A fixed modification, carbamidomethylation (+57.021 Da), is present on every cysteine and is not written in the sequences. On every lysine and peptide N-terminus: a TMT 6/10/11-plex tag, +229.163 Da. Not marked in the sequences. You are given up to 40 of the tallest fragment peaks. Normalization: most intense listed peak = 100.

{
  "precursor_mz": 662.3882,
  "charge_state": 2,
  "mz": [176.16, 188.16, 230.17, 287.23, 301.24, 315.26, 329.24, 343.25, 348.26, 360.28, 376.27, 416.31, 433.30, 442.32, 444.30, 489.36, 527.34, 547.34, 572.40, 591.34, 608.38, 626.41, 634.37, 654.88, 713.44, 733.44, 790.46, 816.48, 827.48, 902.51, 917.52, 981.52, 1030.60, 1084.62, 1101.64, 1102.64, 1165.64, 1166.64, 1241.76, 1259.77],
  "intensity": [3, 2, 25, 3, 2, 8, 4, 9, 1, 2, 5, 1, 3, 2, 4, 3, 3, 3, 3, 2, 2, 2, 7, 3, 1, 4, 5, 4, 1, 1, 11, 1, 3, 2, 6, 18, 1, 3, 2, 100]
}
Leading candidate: ITM(+15.99)VSNGK 0.99
Mods: oxidation on M3
Elemental formula: C51[13C]8H104N12[15N]2O17S
Calculated mass: 1322.7634 Da
Precursor error: -1.1 ppm
Explained intensity: 35%
Backbone bonds with an ion: 7 of 7
Species: Nematostella vectensis
Observed mass: 1322.762 Da
Stretches of unproven order: none
Peak identities:
230.17,intact tag
315.26,a1
343.25,b1
376.27,y1
416.31,a2
433.30,y2
444.30,b2
527.34,b3-64
547.34,y3
591.34,b3
626.41,b4-64
634.37,y4
713.44,b5-64
733.44,y5
816.48,y6-64
827.48,b6-64
917.52,y7-64
981.52,y7

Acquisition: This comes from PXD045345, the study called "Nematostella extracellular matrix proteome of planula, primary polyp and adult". Species sampled: Nematostella vectensis. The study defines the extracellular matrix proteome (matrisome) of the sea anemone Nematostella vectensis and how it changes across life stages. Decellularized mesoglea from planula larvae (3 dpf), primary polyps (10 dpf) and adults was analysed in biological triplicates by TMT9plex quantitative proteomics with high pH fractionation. Sample details: material: decellularized mesoglea (extracellular matrix). Peptides were produced with trypsin as the protease. The mass spectrometer was Q Exactive.